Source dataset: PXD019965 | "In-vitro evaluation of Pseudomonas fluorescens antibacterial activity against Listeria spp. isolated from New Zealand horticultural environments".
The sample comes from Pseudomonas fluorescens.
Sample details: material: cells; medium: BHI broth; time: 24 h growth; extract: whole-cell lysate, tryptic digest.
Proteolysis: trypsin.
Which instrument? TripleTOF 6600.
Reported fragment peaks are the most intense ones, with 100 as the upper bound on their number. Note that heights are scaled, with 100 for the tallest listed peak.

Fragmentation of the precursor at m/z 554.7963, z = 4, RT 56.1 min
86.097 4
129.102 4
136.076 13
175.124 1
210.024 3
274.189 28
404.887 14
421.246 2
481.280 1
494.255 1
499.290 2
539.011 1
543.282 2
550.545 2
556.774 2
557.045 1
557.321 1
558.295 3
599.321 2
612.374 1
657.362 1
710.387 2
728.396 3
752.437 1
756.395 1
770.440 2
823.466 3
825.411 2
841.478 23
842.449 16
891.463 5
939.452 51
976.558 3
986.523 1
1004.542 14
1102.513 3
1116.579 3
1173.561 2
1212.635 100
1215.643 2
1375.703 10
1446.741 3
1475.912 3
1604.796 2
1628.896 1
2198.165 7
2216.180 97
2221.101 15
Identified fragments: 274.189: y2, 558.295: y10²⁺, 1212.635: y11, 404.887: y11³⁺, 1375.703: y12, 1446.741: y13, 1604.796: y15, 499.290: b4, 612.374: b5, 770.440: b7, 841.478: b8, 421.246: b8²⁺, 1004.542: b9, 1215.643: b12, 599.321: y5-H2O, 756.395: y6-NH3, 481.280: b4-H2O, 752.437: b7-H2O, 823.466: b8-H2O, 986.523: b9-H2O, 550.545: precursor-NH3⁴⁺, 2216.180: precursor, 86.097: L/I immonium, 136.076: Y immonium
Candidates, best first:
1. IKQEIGTAYPGGEVREVDVR, 0.90
Monoisotopic mass: 2215.1597 Da | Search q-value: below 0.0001 | Taxon: Pseudomonas fluorescens | Measured neutral mass: 2215.156 Da | Residues the ladder does not order: I1-E4, G6-T7, E13-D18, V19-R20